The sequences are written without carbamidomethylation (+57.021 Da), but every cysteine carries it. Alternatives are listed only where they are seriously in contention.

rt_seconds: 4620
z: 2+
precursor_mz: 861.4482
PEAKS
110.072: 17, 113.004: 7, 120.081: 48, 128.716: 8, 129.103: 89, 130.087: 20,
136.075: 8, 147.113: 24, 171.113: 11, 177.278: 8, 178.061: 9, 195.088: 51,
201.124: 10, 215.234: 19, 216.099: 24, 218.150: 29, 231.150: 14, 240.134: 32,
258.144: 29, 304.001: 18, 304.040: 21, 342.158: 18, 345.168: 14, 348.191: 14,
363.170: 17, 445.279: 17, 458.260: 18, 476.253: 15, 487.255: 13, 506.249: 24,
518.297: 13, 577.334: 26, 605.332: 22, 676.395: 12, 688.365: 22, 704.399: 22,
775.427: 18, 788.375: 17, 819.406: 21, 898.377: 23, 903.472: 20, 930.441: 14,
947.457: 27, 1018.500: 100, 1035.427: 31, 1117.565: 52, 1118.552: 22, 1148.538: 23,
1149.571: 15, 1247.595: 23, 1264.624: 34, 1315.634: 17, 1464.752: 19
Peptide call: KESLFVAQMNENLAK, probability 0.99
Formula: C75H124N20O24S; Calculated monoisotopic mass: 1720.8818 Da; Matched intensity: 60%; Backbone bonds with an ion: 10 of 14; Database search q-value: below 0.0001; Precursor neutral mass: 1720.882 Da; Residues whose order the peaks leave open: K1-E2, S3-L4, N10-E11, N12-L13
Peak annotations: 120.081 imm F, 129.103 y(1)-18, 130.087 y(1)-17, 147.113 y(1), 171.113 int VA, 201.124 y(2)-17, 218.150 y(2), 240.134 b(2)-18, 258.144 b(2), 348.191 int SLF, 445.279 y(4), 458.260 b(4), 577.334 a(5), 605.332 b(5), 688.365 y(6), 704.399 b(6), 775.427 b(7), 819.406 y(7), 930.441 y(8)-17, 947.457 y(8), 1018.500 y(9), 1117.565 y(10), 1247.595 y(11)-17, 1264.624 y(11), 1464.752 y(13)

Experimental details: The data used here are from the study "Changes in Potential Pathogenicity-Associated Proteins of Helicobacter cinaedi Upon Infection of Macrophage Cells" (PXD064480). The sample under study is from Helicobacter cinaedi CCUG 18818 = ATCC BAA-847. Conditions of this sample: strain: ATCC BAA-847. Proteolysis: trypsin. The data come from Q Exactive HF.